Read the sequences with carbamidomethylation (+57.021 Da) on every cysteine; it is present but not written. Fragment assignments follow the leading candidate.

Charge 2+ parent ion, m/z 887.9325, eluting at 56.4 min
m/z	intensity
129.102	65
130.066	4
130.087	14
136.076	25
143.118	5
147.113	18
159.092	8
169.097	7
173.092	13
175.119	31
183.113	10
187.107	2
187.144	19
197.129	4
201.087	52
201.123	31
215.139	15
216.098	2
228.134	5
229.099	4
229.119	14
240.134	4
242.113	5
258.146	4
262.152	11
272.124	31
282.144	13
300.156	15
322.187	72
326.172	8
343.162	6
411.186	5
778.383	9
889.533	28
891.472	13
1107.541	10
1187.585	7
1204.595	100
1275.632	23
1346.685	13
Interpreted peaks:
- y1, 175.12
- y2, 322.19
- y6, 778.38
- y7, 891.47
- y9, 1107.54
- y10, 1204.60
- y11, 1275.63
- b2, 229.12
- b3, 300.16
- b3-18, 282.14
- b4-18, 411.19
- a2, 201.12
- int AP, 169.10
- int AE-28, 173.09
- int AE, 201.09
- int IN, 228.13
- int AAP, 240.13
- int AEA, 272.12
- int NID, 343.16
First choice: EVAEAAPSEINNIDFR
Probability: 99%
Runners-up: nothing close
Modifications: none
Chemical formula: C76H119N21O28
Calculated monoisotopic mass: 1773.8533 Da
Precursor mass error: -1.6 ppm
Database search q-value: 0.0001
Residues whose order the peaks leave open: E1-V2, E4-A5, S8-E9, N11-D14

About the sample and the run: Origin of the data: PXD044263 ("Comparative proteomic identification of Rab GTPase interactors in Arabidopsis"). The sample was prepared from Arabidopsis thaliana. Sample details: strain: Col-0; material: roots; treatment: naphthyl acetic acid; dose: 5 µM; time: 3 days after treatment (17 days growth); medium: 0.3x Murashige and Skoog, 1% sucrose, liquid; extract: anti-GFP co-immunoprecipitation of crosslinked microsomes. Digestion protease: trypsin. The mass spectrometer was Q Exactive.